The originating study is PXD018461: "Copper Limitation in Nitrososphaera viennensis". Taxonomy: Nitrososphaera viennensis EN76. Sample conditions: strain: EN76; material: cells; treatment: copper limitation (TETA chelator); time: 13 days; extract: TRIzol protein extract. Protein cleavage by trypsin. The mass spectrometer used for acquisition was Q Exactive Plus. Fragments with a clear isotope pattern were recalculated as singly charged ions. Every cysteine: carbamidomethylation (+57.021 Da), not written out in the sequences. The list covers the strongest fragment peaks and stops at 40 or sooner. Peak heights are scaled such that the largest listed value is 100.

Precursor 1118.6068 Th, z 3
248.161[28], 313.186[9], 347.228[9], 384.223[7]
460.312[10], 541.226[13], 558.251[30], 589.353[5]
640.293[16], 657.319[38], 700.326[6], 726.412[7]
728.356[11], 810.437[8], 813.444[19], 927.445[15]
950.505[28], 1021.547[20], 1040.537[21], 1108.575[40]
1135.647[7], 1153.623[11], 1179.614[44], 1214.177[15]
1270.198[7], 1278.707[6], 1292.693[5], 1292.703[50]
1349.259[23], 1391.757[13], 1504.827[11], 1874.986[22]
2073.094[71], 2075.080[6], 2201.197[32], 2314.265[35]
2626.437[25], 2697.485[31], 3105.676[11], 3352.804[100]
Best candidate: VTDQNVAAQILKPTPTGDLVIASAHSHELVTK [very high, 99%]
Modified residues: none | Chemical formula: C147H245N41O48 | Monoisotopic mass: 3352.7991 Da | Explained intensity: 78% | Protein: Large ribosomal subunit protein uL18 (rpl18p, A0A060HR24)
Explained peaks:
2073.094	y20
1179.614	y11
1108.575	y10
657.319	b6
2314.265	y22
2201.197	y21
2697.485	y26
558.251	b5
248.161	y2
950.505	y8
2626.437	y25
1349.259	y26^2
1874.986	y18
1040.537	b10
1021.547	y9
813.444	y7
640.293	b6-NH3
1214.177	y23^2
927.445	b9
541.226	b5-NH3
1391.757	y13
1153.623	b11
1504.827	y14
728.356	b7
460.312	y4
313.186	int. AQI
347.228	y3
810.437	y15^2
384.223	int. AAQI
726.412	y6
1292.693	y12
589.353	y5